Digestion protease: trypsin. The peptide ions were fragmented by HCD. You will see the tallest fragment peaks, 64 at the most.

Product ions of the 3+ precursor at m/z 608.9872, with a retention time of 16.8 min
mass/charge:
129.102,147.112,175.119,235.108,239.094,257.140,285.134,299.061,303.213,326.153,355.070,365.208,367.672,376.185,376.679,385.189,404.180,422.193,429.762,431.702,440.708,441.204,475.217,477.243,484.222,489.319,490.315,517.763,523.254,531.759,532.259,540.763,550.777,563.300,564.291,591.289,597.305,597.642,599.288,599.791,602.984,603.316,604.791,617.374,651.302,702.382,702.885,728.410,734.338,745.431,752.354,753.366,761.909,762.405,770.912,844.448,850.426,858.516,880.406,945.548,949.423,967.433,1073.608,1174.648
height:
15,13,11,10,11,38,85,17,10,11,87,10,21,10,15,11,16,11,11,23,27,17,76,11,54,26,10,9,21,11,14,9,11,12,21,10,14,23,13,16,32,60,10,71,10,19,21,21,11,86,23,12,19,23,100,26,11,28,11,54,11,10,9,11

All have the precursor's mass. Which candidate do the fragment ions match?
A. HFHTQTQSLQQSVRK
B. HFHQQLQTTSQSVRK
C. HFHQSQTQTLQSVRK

Candidate A. Ion matches (b and y): 25 for A, 10 for B and 10 for C.

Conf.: near certain
Assignments: 129.102: y1-H2O, 147.112: y1, 257.140: a2, 285.134: b2, 303.213: y2, 326.153: b5++, 367.672: b6-H2O++, 376.679: b6++, 404.180: b3-H2O, 422.193: b3, 429.762: y7++, 431.702: b7-H2O++, 440.708: b7++, 475.217: b8-H2O++, 484.222: b8++, 489.319: y4, 531.759: b9-H2O++, 532.259: b9-NH3++, 540.763: b9++, 563.300: y14+++, 602.984: precursor-H2O+++, 603.316: precursor-NH3+++, 604.791: b10++, 617.374: y5, 651.302: b5, 702.382: y12++, 702.885: y12++ isotope, 728.410: y6-NH3, 734.338: b6-H2O, 745.431: y6, 752.354: b6, 753.366: b13-NH3++, 761.909: y13-H2O++, 762.405: y13-NH3++, 770.912: y13++, 844.448: y14++, 858.516: y7, 880.406: b7, 945.548: y8, 949.423: b8-H2O, 967.433: b8, 1073.608: y9, 1174.648: y10